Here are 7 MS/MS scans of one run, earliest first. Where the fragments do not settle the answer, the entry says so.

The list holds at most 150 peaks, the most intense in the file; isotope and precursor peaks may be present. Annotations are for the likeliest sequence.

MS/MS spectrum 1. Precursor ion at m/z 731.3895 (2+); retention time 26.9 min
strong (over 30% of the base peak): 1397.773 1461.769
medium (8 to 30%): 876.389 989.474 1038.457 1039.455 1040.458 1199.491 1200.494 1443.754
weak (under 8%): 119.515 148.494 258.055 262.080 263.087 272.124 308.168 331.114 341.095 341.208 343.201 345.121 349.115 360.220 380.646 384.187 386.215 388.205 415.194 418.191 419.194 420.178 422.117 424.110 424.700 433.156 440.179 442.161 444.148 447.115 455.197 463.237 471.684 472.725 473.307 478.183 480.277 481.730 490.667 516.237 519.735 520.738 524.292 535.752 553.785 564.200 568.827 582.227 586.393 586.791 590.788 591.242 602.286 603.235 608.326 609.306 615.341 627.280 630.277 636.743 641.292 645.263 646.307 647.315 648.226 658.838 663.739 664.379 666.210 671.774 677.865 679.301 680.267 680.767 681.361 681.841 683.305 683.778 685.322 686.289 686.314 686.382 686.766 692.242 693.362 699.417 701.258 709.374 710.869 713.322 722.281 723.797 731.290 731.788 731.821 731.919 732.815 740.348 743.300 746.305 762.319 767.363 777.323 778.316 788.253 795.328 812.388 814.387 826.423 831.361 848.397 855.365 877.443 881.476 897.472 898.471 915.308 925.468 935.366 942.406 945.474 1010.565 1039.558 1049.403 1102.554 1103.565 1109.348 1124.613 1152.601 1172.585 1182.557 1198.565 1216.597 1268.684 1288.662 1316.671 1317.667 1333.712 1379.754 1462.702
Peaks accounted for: 360.220 = y3 | 473.307 = y4 | 586.393 = y5 | 524.292 = y9^2 | 415.194 = b3 | 516.237 = b4 | 630.277 = b5 | 777.323 = b6 | 876.389 = b7 | 989.474 = b8 | 1102.554 = b9 | 1216.597 = b10 | 343.201 = y3-17 | 1288.662 = y11-17 | 713.322 = b6-64 | 380.646 = b6-17^2 | 812.388 = b7-64 | 925.468 = b8-64 | 1152.601 = b10-64 | 1198.565 = b10-18 | 602.286 = a5 | 848.397 = a7 | 1461.769 = precursor
Top hit: REETNM[Oxidation]VIINVK
Confidence: 0.90
Other candidates: none

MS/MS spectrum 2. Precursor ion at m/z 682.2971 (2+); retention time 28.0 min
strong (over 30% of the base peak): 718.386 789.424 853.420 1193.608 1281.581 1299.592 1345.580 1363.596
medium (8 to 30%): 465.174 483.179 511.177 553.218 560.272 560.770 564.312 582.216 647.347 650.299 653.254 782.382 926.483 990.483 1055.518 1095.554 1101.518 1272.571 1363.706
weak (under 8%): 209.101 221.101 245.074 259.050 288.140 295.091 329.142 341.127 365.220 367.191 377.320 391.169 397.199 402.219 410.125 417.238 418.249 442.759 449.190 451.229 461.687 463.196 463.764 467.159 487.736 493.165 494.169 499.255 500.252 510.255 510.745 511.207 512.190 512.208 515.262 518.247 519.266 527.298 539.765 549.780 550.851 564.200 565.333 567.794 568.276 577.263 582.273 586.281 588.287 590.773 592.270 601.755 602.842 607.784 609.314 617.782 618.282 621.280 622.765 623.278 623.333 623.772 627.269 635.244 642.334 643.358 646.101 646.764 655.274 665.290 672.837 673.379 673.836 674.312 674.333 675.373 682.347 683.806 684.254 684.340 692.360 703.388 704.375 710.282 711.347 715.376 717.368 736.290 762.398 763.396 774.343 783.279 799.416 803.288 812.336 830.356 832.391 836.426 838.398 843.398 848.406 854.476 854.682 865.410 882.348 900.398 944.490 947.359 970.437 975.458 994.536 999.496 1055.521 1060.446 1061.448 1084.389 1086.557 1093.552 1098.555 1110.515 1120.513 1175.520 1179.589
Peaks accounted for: 417.238 = y3 | 564.312 = y4 | 711.347 = y5 | 782.382 = y6 | 853.420 = y7 | 990.483 = y8 | 560.272 = y9^2 | 617.782 = y10^2 | 245.074 = b2 | 511.177 = b4 | 582.216 = b5 | 653.254 = b6 | 947.359 = b8 | 1060.446 = b9 | 647.347 = y5-64 | 718.386 = y6-64 | 789.424 = y7-64 | 926.483 = y8-64 | 1055.521 = y9-64 | 1101.518 = y9-18 | 493.165 = b4-18 | 564.200 = b5-18 | 635.244 = b6-18 | 736.290 = b7-64 | 465.174 = b8-18^2 | 483.179 = a4 | 650.299 = precursor-64^2 | 1363.596 = precursor | 494.169 = b4-18 13C | 560.770 = y9^2 13C | 618.282 = y10^2 13C
Top hit: EDEHAAM[Oxidation]FLER
Confidence: 0.99
Other candidates: none

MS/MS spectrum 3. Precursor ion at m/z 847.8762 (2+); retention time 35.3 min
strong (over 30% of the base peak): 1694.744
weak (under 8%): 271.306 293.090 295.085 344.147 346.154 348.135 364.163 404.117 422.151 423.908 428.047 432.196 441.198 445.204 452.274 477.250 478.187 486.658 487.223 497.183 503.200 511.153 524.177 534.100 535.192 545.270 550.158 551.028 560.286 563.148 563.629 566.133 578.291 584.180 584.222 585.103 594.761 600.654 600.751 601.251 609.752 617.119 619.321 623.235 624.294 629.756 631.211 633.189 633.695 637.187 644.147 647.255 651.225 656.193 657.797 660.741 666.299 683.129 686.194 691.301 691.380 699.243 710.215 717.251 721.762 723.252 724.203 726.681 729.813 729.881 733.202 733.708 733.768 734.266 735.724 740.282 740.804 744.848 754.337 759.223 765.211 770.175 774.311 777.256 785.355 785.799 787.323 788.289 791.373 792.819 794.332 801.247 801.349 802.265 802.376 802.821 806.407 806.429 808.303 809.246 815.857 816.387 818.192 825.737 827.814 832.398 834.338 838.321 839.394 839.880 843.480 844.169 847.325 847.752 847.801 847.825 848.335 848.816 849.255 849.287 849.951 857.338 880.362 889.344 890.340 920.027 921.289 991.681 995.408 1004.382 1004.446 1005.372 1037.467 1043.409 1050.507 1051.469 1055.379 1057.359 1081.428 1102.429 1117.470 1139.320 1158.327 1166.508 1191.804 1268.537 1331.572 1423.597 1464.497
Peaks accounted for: 364.163 = y3 | 477.250 = y4 | 578.291 = y5 | 691.380 = y6 | 806.407 = y7 | 1423.597 = y12 | 774.311 = b6 | 889.344 = b7 | 1004.382 = b8 | 1117.470 = b9 | 609.752 = b10^2 | 1331.572 = b11 | 666.299 = b11^2 | 346.154 = y3-18 | 560.286 = y5-18 | 600.751 = b10-18^2 | 1694.744 = precursor | 601.251 = b10-18^2 13C | 890.340 = b7 13C
Top hit: DRNEC[Carbamidomethyl]VDDITIC[Carbamidomethyl]GK
Confidence: 0.90
Other candidates: none

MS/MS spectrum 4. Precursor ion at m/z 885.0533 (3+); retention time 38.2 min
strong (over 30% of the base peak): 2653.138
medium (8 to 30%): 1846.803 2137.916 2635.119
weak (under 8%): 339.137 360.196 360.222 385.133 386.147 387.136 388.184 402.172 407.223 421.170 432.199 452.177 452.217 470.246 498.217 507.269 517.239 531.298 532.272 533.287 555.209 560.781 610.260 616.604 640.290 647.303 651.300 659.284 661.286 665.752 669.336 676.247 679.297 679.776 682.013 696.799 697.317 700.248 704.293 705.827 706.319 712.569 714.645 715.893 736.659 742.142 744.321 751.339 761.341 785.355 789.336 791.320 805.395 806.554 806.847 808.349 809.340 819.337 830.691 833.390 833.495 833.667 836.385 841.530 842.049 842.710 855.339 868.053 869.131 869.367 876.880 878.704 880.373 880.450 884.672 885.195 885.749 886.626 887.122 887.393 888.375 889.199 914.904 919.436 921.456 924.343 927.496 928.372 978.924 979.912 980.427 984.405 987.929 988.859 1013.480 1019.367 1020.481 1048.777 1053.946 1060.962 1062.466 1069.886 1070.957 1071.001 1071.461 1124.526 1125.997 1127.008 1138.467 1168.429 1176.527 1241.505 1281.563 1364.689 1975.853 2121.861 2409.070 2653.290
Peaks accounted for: 360.196 = y3 | 669.336 = y6 | 919.436 = y8 | 1020.481 = y9 | 640.290 = y11^2 | 705.827 = y12^2 | 806.847 = y14^2 | 1846.803 = y16 | 987.929 = y17^2 | 2137.916 = y18 | 1125.997 = y19^2 | 1176.527 = y20^2 | 2409.070 = y21 | 679.297 = b6 | 2121.861 = b18 | 696.799 = y12-18^2 | 914.904 = y16-18^2 | 978.924 = y17-18^2 | 1060.962 = y18-17^2 | 385.133 = b4-18 | 498.217 = b5-18 | 661.286 = b6-18 | 789.336 = b7-18 | 887.393 = b8-17 | 984.405 = b17-17^2 | 1138.467 = b20-18^2 | 651.300 = a6 | 2653.138 = precursor
Top hit: EDGTIYQPHSDMC[Carbamidomethyl]VTSYHTAQGR
Confidence: 0.90
Other candidates: none

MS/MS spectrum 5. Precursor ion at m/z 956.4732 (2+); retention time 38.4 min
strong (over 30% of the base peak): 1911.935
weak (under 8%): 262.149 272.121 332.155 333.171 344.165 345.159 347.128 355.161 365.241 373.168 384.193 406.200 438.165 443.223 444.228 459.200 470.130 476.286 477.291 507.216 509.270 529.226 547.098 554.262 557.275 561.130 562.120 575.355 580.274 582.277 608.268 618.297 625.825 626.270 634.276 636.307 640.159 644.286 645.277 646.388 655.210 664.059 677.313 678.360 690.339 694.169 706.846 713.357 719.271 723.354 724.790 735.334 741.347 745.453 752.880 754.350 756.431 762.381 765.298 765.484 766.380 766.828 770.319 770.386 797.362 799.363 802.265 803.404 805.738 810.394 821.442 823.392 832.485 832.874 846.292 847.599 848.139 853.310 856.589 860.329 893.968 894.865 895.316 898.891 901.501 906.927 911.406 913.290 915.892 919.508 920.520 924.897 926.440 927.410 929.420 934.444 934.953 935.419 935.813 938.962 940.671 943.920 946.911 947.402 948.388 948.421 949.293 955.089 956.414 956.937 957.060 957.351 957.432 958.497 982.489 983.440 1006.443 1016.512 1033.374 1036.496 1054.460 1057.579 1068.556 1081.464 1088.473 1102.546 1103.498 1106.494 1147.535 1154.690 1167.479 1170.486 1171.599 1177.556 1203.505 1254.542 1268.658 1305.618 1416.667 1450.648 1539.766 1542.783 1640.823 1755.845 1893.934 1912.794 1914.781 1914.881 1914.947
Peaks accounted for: 262.149 = y2 | 476.286 = y4 | 575.355 = y5 | 646.388 = y6 | 745.453 = y7 | 832.485 = y8 | 919.508 = y9 | 1171.599 = y11 | 1268.658 = y12 | 1539.766 = y15 | 770.386 = y15^2 | 1640.823 = y16 | 1755.845 = y17 | 272.121 = b3 | 373.168 = b4 | 644.286 = b7 | 741.347 = b8 | 1167.479 = b12 | 901.501 = y9-18 | 625.825 = y12-18^2 | 713.357 = y14-17^2 | 355.161 = b4-18 | 626.270 = b7-18 | 1911.935 = precursor
Top hit: GVDTPSSPDHSSVAVTLSR
Confidence: 0.60
Other candidates: none

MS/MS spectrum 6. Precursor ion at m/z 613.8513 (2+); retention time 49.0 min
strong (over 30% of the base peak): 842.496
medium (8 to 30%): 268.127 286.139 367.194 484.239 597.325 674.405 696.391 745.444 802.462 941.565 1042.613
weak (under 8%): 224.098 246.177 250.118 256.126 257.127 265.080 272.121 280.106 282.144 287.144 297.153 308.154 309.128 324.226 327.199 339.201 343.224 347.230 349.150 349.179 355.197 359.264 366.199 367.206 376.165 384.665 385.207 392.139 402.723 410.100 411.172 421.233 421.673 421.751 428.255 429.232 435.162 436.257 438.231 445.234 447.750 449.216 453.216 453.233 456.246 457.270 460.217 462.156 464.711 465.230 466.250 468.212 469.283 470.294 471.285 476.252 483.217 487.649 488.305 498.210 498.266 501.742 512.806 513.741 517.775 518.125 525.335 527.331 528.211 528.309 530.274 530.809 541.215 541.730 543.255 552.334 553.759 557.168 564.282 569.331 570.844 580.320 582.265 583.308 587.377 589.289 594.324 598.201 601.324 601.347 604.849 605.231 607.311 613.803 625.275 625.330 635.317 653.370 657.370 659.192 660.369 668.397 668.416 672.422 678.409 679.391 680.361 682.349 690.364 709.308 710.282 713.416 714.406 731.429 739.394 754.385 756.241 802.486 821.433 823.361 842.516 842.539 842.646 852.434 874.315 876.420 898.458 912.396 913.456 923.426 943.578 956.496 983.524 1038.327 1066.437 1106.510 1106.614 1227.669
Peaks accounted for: 246.177 = y2 | 359.264 = y3 | 488.305 = y4 | 587.377 = y5 | 674.405 = y6 | 745.444 = y7 | 842.496 = y8 | 421.751 = y8^2 | 941.565 = y9 | 471.285 = y9^2 | 1042.613 = y10 | 286.139 = b3 | 385.207 = b4 | 739.394 = b8 | 470.294 = y4-18 | 512.806 = y10-18^2 | 268.127 = b3-18 | 367.194 = b4-18 | 604.849 = precursor-18^2 | 256.126 = internal PAS | 355.197 = internal VPAS | 429.232 = internal SVEL | 484.239 = internal PASVE | 597.325 = internal PASVEL
Top hit: SPTVPASVELVK
Confidence: 0.99
Other candidates: none

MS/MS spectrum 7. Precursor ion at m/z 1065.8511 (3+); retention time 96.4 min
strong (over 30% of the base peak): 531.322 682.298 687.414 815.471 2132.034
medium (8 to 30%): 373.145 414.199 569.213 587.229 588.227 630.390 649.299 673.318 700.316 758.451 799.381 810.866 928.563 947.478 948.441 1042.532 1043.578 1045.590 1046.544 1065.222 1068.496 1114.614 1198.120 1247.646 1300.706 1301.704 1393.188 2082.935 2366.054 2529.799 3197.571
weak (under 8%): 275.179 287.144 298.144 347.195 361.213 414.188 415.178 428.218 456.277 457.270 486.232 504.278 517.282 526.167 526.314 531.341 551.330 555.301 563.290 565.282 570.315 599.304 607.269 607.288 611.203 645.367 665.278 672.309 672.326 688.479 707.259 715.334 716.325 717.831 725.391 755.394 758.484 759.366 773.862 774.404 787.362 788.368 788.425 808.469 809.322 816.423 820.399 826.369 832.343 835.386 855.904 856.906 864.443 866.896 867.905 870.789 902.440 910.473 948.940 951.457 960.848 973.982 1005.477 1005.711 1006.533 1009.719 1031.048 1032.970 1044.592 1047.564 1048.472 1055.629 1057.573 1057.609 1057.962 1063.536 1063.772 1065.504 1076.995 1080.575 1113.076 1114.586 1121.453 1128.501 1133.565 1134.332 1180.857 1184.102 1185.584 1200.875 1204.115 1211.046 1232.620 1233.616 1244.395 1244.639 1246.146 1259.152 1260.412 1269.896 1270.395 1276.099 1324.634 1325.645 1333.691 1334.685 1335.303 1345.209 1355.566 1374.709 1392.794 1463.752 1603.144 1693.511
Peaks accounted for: 361.213 = y3 | 531.322 = y5 | 630.390 = y6 | 687.414 = y7 | 758.451 = y8 | 815.471 = y9 | 928.563 = y10 | 1043.578 = y11 | 1114.614 = y12 | 1300.706 = y13 | 1463.752 = y14 | 910.473 = y18^2 | 414.199 = b4 | 456.277 = y10-17^2 | 682.298 = b7-17 | 1042.532 = b10-18 | 486.232 = internal WADI | 1301.704 = y13 13C
Top hit: DAVQPTSLTFSNDGGEIYWADIGAGVIGSVR
Confidence: 0.90
Other candidates: none

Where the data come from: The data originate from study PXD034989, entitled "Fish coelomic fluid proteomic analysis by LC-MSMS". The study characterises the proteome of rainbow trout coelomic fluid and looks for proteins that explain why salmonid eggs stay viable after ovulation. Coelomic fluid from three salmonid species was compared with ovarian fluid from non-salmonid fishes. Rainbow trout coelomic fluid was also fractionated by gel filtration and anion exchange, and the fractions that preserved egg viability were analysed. Cleavage enzyme: trypsin. Data acquired on timsTOF Pro.